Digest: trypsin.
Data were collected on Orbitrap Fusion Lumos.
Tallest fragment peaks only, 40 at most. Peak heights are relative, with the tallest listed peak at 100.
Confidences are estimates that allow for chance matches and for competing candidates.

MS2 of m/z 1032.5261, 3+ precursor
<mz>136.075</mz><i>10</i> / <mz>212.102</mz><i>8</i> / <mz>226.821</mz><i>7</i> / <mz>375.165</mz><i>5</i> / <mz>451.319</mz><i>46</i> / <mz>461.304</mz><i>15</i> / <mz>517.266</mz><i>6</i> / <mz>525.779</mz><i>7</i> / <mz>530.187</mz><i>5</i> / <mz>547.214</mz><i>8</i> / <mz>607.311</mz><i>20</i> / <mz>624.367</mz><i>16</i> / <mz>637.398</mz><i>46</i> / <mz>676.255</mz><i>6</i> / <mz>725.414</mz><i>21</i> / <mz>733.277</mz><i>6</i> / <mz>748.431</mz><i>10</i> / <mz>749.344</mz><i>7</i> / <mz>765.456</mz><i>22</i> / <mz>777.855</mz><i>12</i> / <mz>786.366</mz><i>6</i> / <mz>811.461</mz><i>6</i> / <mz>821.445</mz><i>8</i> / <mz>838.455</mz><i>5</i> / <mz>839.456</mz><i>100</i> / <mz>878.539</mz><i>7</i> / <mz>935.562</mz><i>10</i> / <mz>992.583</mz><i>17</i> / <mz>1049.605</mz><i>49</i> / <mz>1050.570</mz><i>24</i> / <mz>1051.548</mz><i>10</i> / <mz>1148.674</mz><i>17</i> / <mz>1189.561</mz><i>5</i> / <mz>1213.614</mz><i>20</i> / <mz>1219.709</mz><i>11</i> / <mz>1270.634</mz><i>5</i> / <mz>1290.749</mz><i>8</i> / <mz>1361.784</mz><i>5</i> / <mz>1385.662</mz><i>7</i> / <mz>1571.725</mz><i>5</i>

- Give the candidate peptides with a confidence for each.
  [TMTpro]-GVYTNPNYGDEGYAAAVGGGLQWK[TMTpro]
Confidence in the match: 99%

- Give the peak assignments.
  m/z 451.319: y1
m/z 637.398: y2
m/z 765.456: y3
m/z 878.539: y4
m/z 935.562: y5
m/z 992.583: y6
m/z 1049.605: y7
m/z 1148.674: y8
m/z 1219.709: y9
m/z 1290.749: y10
m/z 1361.784: y11
m/z 461.304: b2
m/z 624.367: b3
m/z 725.414: b4
m/z 839.456: b5
m/z 1213.614: b8
m/z 1270.634: b9
m/z 1385.662: b10
m/z 1571.725: b12
m/z 748.431: y3-17
m/z 821.445: b5-18
m/z 811.461: a5
m/z 212.102: int. NP
m/z 375.165: int. PNY
m/z 547.214: int. PNYGD
m/z 676.255: int. PNYGDE
m/z 136.075: Imm-Y

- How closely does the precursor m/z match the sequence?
  The expected m/z is 1032.5288, making the error -2.6 ppm.

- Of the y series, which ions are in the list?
  y1, y2, y3, y4, y5, y6, y7, y8, y9, y10 and y11.